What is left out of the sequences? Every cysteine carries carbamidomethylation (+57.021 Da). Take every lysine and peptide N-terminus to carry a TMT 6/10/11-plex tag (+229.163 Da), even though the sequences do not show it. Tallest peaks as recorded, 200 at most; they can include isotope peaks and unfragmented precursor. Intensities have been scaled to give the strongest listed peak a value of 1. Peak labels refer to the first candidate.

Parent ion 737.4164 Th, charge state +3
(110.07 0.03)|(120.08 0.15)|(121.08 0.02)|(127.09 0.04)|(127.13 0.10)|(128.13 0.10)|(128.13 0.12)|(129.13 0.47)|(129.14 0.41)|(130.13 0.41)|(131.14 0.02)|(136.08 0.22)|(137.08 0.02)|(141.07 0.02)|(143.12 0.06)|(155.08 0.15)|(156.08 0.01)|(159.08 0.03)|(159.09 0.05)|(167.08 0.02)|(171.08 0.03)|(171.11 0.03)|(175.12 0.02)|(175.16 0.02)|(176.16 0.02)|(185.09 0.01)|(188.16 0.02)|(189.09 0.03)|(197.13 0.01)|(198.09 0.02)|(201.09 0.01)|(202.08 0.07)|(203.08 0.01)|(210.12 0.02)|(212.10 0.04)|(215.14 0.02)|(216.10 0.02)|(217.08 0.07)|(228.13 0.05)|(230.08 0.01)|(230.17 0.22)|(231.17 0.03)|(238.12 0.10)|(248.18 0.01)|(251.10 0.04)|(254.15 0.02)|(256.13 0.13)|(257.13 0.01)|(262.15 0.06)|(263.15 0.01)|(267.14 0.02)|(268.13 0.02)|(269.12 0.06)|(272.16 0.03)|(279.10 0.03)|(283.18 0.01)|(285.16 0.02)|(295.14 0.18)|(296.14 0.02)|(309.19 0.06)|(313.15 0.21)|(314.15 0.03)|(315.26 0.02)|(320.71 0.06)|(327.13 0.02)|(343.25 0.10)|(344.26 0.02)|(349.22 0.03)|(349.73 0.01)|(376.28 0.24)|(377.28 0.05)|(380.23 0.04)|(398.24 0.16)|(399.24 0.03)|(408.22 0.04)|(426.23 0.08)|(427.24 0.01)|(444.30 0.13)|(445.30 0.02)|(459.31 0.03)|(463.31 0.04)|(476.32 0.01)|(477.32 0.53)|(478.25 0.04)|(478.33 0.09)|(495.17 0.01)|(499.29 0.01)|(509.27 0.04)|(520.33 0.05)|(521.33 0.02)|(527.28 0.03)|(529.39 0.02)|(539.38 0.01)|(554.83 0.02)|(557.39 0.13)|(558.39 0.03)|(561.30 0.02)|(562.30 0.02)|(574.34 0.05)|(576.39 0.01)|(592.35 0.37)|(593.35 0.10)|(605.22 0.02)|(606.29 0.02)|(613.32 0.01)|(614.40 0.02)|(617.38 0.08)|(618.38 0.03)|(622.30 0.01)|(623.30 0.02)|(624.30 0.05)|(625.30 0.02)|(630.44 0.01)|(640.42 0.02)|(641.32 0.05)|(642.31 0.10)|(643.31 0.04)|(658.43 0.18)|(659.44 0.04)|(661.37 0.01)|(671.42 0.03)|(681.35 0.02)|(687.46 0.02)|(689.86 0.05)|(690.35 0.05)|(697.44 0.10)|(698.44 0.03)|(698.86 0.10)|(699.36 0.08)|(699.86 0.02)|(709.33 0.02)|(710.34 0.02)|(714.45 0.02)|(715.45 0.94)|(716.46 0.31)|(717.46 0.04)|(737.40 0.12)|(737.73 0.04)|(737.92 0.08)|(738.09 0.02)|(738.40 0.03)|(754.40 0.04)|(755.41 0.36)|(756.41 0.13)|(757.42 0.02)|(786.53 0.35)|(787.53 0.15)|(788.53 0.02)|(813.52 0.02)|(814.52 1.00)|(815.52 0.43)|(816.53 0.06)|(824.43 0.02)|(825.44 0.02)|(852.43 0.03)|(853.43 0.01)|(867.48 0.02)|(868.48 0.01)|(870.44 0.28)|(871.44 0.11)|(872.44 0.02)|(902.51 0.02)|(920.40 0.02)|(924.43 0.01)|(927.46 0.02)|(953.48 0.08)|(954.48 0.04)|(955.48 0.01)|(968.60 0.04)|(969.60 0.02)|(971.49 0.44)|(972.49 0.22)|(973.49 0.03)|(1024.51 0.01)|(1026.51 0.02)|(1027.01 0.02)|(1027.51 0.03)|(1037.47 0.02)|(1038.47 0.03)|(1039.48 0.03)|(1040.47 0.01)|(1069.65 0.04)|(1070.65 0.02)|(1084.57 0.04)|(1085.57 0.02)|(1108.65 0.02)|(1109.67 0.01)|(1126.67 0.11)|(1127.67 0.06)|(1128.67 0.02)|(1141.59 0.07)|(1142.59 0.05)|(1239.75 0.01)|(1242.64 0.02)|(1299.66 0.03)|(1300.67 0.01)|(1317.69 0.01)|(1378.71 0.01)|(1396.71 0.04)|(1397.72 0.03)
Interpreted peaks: y1 +K 376.28, y2 +T 477.32, y3 +D 592.35, y4 +Y 755.41, y5 +D 870.44, y6 +T 971.49, y7 +I 1084.57, y8 +G 1141.59, y9 +T 1242.64, y10 +G 1299.66, y11 +P 1396.71, y11++ 698.86, b1 +L 343.25, b2 +T 444.30, b3 +L 557.39, b4 +T 658.43, b5 +G 715.45, b6 +V 814.52, b8 +PG 968.60, b9 +T 1069.65, b10 +G 1126.67, b11 +I 1239.75, y2-H2O 459.31, y3-H2O 574.34, y4-H2O 737.40, y5-H2O 852.43, y6-H2O 953.48, y11-H2O 1378.71, y11-H2O++ 689.86, b3-H2O 539.38, b4-H2O 640.42, b5-H2O 697.44, b10-H2O 1108.65, a1 315.26, a3 529.39, a4 630.44, a5 687.46, a6 786.53, internal PG-CO 127.09, internal TG-H2O 141.07, internal GI-CO 143.12, internal PG 155.08, internal TG 159.08, internal GI 171.11, internal TD-CO 189.09, internal VP 197.13, internal GTG-H2O 198.09, internal TL 215.14, internal GTG 216.10, internal TD 217.08, internal PGT-H2O 238.12, internal DY-CO 251.10, internal GVP 254.15, internal PGT 256.13, internal LTG 272.16, internal DY 279.10, internal PGTG 313.15, internal PGTGI 426.23, internal TDYD 495.17, internal PGTGIT 527.28, Imm-Y 136.08, tag ion 230.17, tag reporter 127.13, tag reporter 128.13, tag reporter 128.13, tag reporter 129.13, tag reporter 129.14, tag reporter 130.13, tag reporter 131.14, Imm-Y 13C 137.08, internal PG 13C 156.08, tag ion 13C 231.17, internal PGT 13C 257.13, internal PGTG 13C 314.15, b1 13C 344.26, y1 13C 377.28, internal PGTGI 13C 427.24, b2 13C 445.30, y2 13C 478.33, b3 13C 558.39, y3 13C 593.35, b4 13C 659.44, y11-H2O++ 13C 690.35, b5-H2O 13C 698.44, y11++ 13C 699.36, y11++ 13C2 699.86, b5 13C 716.46, b5 13C2 717.46, y4 13C 756.41, y4 13C2 757.42, a6 13C 787.53, a6 13C2 788.53, b6 13C 815.52, b6 13C2 816.53, y5-H2O 13C 853.43, y5 13C 871.44, y5 13C2 872.44, y6-H2O 13C 954.48, y6-H2O 13C2 955.48, b8 13C 969.60, y6 13C 972.49, y6 13C2 973.49, b9 13C 1070.65, y7 13C 1085.57, b10 13C 1127.67, b10 13C2 1128.67, y8 13C 1142.59, y10 13C 1300.67, y11 13C 1397.72
Proposed peptide: LTLTGVPGTGITDYDTK
P(correct): 99%
Alternatives: none
Elemental formula: C93[13C]8H166N20[15N]2O32; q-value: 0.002; Observed mass: 2209.227 Da

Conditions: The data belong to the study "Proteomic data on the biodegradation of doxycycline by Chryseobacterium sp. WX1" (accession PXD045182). Origin (species): Chryseobacterium sp. P567. Conditions of this sample: strain: WX1; material: cells; time: 24 h; medium: doxycycline degradation medium. Digestion of the proteins employed trypsin. Peptides were fragmented with HCD and the spectra were recorded on Orbitrap Exploris 480.